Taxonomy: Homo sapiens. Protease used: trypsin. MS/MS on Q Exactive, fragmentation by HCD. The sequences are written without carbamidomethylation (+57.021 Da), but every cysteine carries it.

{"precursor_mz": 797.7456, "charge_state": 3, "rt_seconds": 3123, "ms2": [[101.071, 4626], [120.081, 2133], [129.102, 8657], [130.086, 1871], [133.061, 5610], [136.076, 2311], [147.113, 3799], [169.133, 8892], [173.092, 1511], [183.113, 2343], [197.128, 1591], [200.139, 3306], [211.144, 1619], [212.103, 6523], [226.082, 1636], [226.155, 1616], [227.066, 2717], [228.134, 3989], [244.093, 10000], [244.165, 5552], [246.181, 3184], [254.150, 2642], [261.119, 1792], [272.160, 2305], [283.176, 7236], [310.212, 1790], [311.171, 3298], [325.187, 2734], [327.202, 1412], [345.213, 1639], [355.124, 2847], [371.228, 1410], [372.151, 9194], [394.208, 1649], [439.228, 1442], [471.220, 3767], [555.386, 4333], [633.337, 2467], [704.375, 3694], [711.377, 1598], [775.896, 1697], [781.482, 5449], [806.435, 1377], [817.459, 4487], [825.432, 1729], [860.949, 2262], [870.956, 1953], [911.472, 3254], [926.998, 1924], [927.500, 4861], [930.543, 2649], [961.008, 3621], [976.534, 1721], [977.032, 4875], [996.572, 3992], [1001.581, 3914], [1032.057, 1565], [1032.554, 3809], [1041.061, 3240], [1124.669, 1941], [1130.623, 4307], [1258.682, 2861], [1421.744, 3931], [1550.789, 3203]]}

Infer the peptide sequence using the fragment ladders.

Given a precursor m/z of 797.7456 and a charge of 3+, the neutral mass equals 2390.215 Da.

y series, read from the C-terminus, starting from water plus a proton (19.018):
y1 147.113: +128.095 = K
y2 244.165: +97.052 = P
y3 345.213: +101.048 = T
y5 633.337: +288.124 = possibly C(+57.02) + K
y6 704.375: +71.038 = A
y7 817.459: +113.084 = L/I
y8 930.543: +113.084 = L/I
y9 1001.581: +71.038 = A
y10 1130.623: +129.042 = E
y11 1258.682: +128.059 = Q
y12 1421.744: +163.062 = Y
y13 1550.789: +129.045 = E
Beyond the last y ion, up to the whole peptide (MH+): 840.43 = an unassigned stretch

b ions, from the N-terminus, starting at a proton (1.007):
b2 244.093: +243.086 = possibly D + Q, or E + N, or G + W
b3 372.151: +128.058 = Q
b4 471.220: +99.069 = V

Given the precursor mass, the b ion at 471.220 and the y ion at 1550.789 break bonds that are 370.22 apart: an unassigned stretch

These steps get as far as <gap 243.086>QV<gap 370.22>EYQEALLA<gap 288.124>TPK, leaving the gaps open. Any L could be I.

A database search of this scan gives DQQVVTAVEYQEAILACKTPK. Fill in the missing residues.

DQ weighs 243.086, for the gap of 243.086.
VTAV weighs 370.222, for the gap of 370.22.
C[Carbamidomethyl]K weighs 288.126, for the gap of 288.124.
Calculated mass 2390.215 Da; observed 2390.215 Da.

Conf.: 99%
Interpreted peaks: imm. Q at 101.071; y1-H2O at 129.102; y1-NH3 at 130.086; imm. Y at 136.076; y1 at 147.113; internal TA at 173.092; internal QV-CO at 200.139; b2-H2O at 226.082; y2-H2O at 226.155; b2-NH3 at 227.066; internal QV at 228.134; b2 at 244.093; y2 at 244.165; internal VTA-H2O at 254.150; internal VTA at 272.160; y3-H2O at 327.202; y3 at 345.213; b3-NH3 at 355.124; internal VVTA at 371.228; b3 at 372.151; b4 at 471.220; y5 at 633.337; y6 at 704.375; y12(2+) at 711.377; y13(2+) at 775.896; y7 at 817.459; y14(2+) at 825.432; y15(2+) at 860.949; y16(2+) at 911.472; y8 at 930.543; y17(2+) at 961.008; y9 at 1001.581; y10 at 1130.623; y11 at 1258.682; y12 at 1421.744; y13 at 1550.789